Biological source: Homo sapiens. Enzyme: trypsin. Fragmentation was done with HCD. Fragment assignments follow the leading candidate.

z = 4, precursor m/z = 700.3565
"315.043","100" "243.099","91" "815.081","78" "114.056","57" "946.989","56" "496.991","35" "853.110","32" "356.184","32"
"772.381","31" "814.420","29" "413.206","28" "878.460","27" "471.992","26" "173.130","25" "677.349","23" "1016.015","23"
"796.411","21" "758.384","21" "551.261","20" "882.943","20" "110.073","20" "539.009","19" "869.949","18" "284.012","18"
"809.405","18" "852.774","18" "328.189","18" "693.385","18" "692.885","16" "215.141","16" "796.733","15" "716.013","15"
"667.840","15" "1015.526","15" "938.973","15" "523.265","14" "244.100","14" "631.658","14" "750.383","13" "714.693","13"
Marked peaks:
m/z 110.073: immonium H
m/z 114.056: b1
m/z 243.099: b2
m/z 328.189: a3
m/z 356.184: b3
m/z 413.206: b4
m/z 631.658: y15³⁺
m/z 677.349: y16³⁺
m/z 692.885: y11²⁺
m/z 693.385: y11²⁺ isotope
m/z 758.384: y18³⁺
m/z 815.081: y20³⁺
m/z 852.774: y21³⁺
m/z 853.110: y21³⁺ isotope
m/z 869.949: y14-NH3²⁺
m/z 878.460: y14²⁺
m/z 946.989: y15²⁺
m/z 1015.526: y16²⁺
Candidates:
1) [Acetyl]-AELGLNEHHQNEVINYMRFARSK - strong, 90%
Modified residues: acetylation on the N-terminus
Calculated monoisotopic mass: 2797.3718 Da
Intensity explained: 53%
Bonds covered: 9 of 22
Organism: Homo sapiens
Precursor neutral mass: 2797.397 Da